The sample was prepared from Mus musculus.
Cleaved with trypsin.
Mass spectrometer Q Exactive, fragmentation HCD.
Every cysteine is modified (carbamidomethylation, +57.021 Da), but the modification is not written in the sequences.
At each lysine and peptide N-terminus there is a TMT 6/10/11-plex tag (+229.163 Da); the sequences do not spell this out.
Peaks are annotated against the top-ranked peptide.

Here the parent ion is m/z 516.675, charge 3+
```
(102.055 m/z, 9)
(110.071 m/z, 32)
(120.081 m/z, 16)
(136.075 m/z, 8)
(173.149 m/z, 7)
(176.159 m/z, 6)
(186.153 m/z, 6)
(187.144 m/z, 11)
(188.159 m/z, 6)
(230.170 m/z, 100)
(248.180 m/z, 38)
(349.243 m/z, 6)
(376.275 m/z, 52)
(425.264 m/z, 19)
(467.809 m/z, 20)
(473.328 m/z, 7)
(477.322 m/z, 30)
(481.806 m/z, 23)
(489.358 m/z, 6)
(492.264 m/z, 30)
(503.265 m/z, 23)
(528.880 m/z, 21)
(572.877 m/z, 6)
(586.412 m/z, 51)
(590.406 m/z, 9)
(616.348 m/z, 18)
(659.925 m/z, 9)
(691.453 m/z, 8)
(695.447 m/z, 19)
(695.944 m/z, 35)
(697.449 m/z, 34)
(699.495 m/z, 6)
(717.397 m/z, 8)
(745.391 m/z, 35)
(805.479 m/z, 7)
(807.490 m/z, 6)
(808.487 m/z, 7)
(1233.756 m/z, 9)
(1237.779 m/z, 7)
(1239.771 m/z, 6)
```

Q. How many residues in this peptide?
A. Its length is 7 residues.

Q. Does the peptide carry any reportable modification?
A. None.

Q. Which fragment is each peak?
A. 376.275: y1 +K, 489.358: y2 +I, 586.412: y3 +P, 699.495: y4 +L, 528.880: y5^2 +K, 492.264: b2 +FD, 425.264: b3^2 +K, 481.806: b4^2 +L, 349.243: a1, 120.081: Imm-F, 230.170: cleaved tag

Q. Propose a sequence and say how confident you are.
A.
  FDKLPIK 0.99

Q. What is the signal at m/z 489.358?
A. The signal at m/z 489.358 corresponds to y2, namely the last 2 residues (IK), charge 1+.